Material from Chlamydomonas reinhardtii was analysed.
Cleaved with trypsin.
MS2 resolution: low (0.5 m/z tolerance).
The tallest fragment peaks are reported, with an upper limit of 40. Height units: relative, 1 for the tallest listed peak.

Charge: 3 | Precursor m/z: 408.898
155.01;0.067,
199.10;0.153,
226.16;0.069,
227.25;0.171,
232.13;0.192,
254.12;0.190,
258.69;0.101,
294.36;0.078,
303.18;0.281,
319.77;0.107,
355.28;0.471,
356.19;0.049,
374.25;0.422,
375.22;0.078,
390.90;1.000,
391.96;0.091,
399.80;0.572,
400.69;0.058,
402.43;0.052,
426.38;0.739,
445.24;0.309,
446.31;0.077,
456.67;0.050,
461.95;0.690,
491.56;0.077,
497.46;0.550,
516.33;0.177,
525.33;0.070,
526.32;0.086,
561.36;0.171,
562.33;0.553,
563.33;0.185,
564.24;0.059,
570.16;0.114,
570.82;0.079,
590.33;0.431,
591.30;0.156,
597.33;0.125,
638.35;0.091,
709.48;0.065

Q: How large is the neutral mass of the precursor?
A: Multiplying (m/z − 1.00728) by 3 gives a neutral mass of 1223.672 Da.

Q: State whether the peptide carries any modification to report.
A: No.

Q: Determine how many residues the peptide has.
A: Length: 13 residues.

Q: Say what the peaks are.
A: 232.13: y2; 303.18: y3; 374.25: y4; 445.24: y5; 516.33: y6; 258.69: y6++; 294.36: y7++; 525.33: b5; 638.35: b6; 319.77: b6++; 709.48: b7; 355.28: b7++; 390.90: b8++; 426.38: b9++; 461.95: b10++; 497.46: b11++; 375.22: y4 M+1; 446.31: y5 M+1

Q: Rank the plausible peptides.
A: RAPEALAAAAAGR
Confidence in the match: confident, 99%

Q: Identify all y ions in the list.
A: y2, y3, y4, y5, y6 and y7.

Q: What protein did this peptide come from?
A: GYF domain-containing protein (CHLRE_09g396326v5, A0A2K3DEK7), residues 617 to 629.

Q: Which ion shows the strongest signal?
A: You are looking at b8++ at m/z 390.90, which corresponds to the first 8 residues (RAPEALAA), charge 2+.

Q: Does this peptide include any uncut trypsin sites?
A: Cleavage did not occur after R1; the total is 1.